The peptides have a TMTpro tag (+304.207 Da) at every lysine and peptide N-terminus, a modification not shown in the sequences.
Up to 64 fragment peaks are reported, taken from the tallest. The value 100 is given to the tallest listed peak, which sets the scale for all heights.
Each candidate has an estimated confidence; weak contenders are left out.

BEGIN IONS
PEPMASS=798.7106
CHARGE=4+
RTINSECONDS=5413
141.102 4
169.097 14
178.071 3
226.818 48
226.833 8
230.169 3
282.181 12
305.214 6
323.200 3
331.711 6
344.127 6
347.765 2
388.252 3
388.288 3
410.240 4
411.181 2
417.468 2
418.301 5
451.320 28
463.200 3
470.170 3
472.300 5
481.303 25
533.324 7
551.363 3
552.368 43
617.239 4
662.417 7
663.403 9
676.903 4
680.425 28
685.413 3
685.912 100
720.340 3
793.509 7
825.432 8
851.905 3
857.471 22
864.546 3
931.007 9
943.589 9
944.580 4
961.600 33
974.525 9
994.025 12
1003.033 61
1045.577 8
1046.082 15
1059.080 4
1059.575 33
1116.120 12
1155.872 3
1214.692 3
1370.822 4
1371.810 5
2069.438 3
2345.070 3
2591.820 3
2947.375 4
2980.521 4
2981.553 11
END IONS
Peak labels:
451.320  y1
552.368  y2
680.425  y3
793.509  y4
864.546  y5
961.600  y6
481.303  y6++
418.301  b1
533.324  b2
825.432  b4
1370.822  b6
685.912  b6++
857.471  b9++
931.007  b10++
974.525  b11++
1003.033  b12++
1059.575  b13++
1116.120  b14++
662.417  y3-H2O
663.403  y3-NH3
331.711  y3-H2O++
388.252  y4-H2O++
943.589  y6-H2O
944.580  y6-NH3
472.300  y6-H2O++
676.903  b6-H2O++
994.025  b12-H2O++
141.102  int(PA-CO)
169.097  int(PA)
282.181  int(IPA)
344.127  int(PMD)
410.240  int(PALQ)
305.214  intact tag
Top candidate: LDYELKPMDFSGIIPALQTK, very high, 99%
Intensity explained: 77%
Bonds covered: 15 of 19
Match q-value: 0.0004
Precursor neutral mass: 3190.813 Da
Order not fixed by the main ion series: Y3-E4, L5-K6, P7-D9

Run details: Enzymatic digestion was performed using trypsin. Recorded on Orbitrap Fusion Lumos.